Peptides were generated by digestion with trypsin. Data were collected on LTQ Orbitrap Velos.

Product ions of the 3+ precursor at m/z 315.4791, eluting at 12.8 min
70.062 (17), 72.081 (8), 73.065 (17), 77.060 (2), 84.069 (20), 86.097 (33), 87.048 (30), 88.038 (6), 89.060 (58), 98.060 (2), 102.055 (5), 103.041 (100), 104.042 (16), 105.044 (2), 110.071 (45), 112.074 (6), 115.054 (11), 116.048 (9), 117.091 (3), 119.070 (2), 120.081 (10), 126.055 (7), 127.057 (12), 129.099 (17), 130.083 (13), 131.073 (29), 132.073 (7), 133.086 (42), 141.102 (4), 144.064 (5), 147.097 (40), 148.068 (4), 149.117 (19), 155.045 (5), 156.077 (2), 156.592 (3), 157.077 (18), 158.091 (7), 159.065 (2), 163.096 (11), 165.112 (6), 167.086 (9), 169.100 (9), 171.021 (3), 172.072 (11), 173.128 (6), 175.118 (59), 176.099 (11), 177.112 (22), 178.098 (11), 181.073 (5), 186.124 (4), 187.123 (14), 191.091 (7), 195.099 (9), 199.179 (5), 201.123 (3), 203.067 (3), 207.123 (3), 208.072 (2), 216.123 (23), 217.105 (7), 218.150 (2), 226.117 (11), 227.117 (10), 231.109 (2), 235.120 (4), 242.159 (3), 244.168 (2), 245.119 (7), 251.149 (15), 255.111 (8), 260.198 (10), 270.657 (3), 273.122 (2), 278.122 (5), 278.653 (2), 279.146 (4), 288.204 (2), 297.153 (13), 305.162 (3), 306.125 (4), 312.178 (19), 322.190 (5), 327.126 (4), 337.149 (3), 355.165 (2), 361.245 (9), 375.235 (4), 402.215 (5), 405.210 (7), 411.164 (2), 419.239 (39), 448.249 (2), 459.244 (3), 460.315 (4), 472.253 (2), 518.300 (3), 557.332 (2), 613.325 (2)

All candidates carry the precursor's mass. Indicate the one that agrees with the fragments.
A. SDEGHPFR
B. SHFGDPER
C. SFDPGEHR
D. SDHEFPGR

A, peptide SDEGHPFR. A count of matched b and y ions gives 6 for A, 1 for B, 3 for C and 2 for D.

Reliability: 0.99
Fragment assignments:
| m/z | ion |
|---|---|
| 175.118 | y1 +R |
| 322.190 | y2 +F |
| 419.239 | y3 +P |
| 278.653 | y4++ +H |
| 613.325 | y5 +G |
| 203.067 | b2 +SD |
| 158.091 | y1-NH3 |
| 305.162 | y2-NH3 |
| 402.215 | y3-NH3 |
| 88.038 | imm. D |
| 102.055 | imm. E |
| 110.071 | imm. H |
| 120.081 | imm. F |